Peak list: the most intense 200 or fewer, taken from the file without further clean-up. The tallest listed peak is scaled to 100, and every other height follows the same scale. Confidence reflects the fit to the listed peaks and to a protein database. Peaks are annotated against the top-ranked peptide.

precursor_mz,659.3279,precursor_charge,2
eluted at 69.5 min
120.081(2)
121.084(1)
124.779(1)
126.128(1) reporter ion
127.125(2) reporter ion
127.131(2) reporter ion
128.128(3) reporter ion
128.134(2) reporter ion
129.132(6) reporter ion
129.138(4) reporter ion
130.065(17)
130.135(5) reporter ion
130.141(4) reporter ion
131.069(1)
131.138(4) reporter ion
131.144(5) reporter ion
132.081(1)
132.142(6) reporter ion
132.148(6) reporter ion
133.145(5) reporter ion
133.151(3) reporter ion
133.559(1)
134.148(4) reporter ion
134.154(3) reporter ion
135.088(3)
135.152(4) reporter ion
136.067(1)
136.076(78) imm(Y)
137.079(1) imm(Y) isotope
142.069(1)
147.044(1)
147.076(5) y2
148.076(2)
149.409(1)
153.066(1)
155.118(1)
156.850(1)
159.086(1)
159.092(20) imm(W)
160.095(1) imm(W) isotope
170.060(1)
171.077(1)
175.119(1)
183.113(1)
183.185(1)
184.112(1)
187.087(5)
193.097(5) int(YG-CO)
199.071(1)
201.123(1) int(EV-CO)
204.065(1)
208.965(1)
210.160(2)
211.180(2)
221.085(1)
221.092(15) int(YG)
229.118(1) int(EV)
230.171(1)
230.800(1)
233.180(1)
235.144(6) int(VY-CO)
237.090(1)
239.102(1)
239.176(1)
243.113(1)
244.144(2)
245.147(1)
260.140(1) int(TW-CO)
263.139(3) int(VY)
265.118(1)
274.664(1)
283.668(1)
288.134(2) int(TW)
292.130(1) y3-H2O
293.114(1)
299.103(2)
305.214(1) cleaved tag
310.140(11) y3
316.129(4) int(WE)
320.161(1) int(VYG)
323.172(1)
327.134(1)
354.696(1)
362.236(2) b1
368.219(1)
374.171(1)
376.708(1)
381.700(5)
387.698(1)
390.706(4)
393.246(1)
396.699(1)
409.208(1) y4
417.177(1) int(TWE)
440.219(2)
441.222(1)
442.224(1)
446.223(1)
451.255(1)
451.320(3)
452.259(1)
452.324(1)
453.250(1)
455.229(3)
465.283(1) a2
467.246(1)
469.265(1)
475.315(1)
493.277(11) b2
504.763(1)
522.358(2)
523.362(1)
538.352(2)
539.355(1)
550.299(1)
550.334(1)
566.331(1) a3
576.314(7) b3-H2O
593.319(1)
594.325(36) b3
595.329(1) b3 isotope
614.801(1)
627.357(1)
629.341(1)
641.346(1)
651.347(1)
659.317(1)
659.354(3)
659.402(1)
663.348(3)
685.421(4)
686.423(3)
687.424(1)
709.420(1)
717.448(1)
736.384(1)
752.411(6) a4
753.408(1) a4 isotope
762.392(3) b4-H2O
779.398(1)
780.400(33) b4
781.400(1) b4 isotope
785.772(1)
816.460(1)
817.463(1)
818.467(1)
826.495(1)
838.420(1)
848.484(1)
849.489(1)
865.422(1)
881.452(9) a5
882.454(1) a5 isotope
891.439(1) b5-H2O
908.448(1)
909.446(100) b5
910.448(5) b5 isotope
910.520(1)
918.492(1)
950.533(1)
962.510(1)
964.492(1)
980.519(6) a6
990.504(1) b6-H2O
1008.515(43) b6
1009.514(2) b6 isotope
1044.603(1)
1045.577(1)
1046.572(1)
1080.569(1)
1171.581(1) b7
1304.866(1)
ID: (tmtpro)-GMTWEVYGA 0.99
Elemental formula: C54[13C]7H89N11[15N]2O17S
Calculated mass: 1316.6396 Da
Error: +1.3 ppm
Backbone bonds with an ion: 7 of 8
Cleavage: one end was not made by the enzyme

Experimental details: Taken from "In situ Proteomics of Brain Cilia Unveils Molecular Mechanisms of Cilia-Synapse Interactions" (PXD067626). Material from Mus musculus was analysed. The sample: extract: streptavidin-enriched biotinylated proteins; fraction: fraction 5. Proteolysis: trypsin. MS2 fragmentation method: HCD.